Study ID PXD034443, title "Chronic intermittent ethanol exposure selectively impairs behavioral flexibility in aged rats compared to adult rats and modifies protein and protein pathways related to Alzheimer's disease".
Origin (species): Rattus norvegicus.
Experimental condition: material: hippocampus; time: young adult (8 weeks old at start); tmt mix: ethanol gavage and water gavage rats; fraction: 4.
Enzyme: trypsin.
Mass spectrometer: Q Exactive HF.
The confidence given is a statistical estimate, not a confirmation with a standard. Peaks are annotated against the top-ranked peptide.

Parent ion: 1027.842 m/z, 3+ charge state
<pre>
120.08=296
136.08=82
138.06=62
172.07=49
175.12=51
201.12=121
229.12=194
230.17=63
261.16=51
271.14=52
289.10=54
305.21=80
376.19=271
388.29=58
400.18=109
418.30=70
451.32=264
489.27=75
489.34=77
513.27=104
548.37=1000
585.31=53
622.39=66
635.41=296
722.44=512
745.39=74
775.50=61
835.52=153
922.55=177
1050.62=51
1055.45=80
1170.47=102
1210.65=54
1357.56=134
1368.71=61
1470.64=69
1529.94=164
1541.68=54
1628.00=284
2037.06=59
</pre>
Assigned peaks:
120.08 → imm F
136.08 → imm Y
201.12 → a2
229.12 → b2
261.16 → int. LF
289.10 → int. C(cam)Q
305.21 → intact tag
376.19 → b3
451.32 → y1
489.27 → b4
548.37 → y2
635.41 → y3
722.44 → y4
745.39 → b7
835.52 → y5
922.55 → y6
1050.62 → y7
1210.65 → y8
1368.71 → y10
Best candidate: DLFLQGAYDTISQNFGTC(cam)QSLSSPK(tmtpro) (very strong, 99%)
Formula: C129[13C]7H210N32[15N]2O45S | Backbone bonds with an ion: 13 of 24 | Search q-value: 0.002 | Protein match: Dipeptidyl peptidase 2 (Dpp7, Q9EPB1) | Protein positions: 239-263 | Taxon: Rattus norvegicus | Neutral mass: 3080.504 Da | Order taken from the database: D1-L2, Q5-A7, Y8-F15, G16-T17